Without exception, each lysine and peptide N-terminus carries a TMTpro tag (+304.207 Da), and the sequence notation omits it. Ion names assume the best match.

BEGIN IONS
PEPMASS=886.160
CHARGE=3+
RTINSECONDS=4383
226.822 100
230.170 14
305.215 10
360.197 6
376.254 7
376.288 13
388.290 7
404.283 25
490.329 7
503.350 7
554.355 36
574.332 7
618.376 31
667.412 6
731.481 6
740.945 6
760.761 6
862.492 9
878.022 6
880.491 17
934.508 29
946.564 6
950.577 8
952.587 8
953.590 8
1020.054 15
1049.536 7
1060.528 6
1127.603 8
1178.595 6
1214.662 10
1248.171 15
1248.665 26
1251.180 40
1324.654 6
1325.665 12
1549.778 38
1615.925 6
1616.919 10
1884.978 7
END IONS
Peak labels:
y3+ +ANR: 360.197
y5+ +TL: 574.332
y8+ +NFV: 934.508
y9+ +D: 1049.536
y11+ +FQ: 1324.654
y13+ +PQ: 1549.778
y15++ +GK: 1020.054
b1+ +V: 404.283
b2+ +V: 503.350
b3+ +D: 618.376
b5++ +GK: 554.355
a1+: 376.288
parent-NH3+++: 880.491
intact tag: 305.215
Candidate peptides:
- VVDGKPQFQDNFVTLANR [secure]
Modifications: only the fixed ones
Monoisotopic mass: 2655.4630 Da
Intensity explained: 41%
Backbone bonds with an ion: 9 of 17
Measured neutral mass: 2655.458 Da
Order not fixed by the main ion series: G4-K5, P6-Q7, F8-Q9, N11-V13, T14-L15, A16-R18

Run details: Enzymatic digestion was performed using trypsin. Data acquired on Orbitrap Fusion Lumos.